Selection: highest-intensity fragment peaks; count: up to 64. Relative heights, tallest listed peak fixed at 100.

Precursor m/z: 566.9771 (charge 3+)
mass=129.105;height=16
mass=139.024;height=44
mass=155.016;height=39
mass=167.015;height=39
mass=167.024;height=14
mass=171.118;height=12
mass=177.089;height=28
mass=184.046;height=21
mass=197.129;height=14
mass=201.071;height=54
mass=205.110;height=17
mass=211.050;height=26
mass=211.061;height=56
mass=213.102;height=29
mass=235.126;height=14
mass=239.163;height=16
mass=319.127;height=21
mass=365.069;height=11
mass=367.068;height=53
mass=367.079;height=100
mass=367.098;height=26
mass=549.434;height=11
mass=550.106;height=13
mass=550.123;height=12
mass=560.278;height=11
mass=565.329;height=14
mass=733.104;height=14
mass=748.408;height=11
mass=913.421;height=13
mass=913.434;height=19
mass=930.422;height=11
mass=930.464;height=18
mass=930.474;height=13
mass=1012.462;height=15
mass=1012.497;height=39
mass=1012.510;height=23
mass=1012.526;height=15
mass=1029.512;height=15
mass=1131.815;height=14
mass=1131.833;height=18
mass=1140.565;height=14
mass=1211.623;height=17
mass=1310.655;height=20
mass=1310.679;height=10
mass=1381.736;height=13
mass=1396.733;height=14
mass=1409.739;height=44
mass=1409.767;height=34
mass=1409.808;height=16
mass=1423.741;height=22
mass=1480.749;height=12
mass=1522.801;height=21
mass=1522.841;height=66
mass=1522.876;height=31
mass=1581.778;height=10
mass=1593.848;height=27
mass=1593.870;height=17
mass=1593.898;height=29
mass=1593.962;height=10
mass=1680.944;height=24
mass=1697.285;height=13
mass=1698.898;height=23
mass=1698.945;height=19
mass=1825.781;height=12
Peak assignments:
  177.09 y2
  197.13 b2
  560.28 b5
  1012.50 b9
  1140.57 b10
  1310.68 b12
  1409.77 b13
  1522.84 b14
  1593.87 b15
Likeliest peptide: VPPHETFGFKVAVIAS 0.95
Elemental formula: C81H123N19O21
Monoisotopic mass: 1697.9141 Da
Explained intensity: 16%
Bonds covered: 8 of 15
Organism: Homo sapiens

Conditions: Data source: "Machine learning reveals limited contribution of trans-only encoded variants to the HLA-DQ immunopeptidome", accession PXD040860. Sample species: Homo sapiens. The peptides were analyzed without enzymatic digestion. Analysis was carried out on TripleTOF 5600.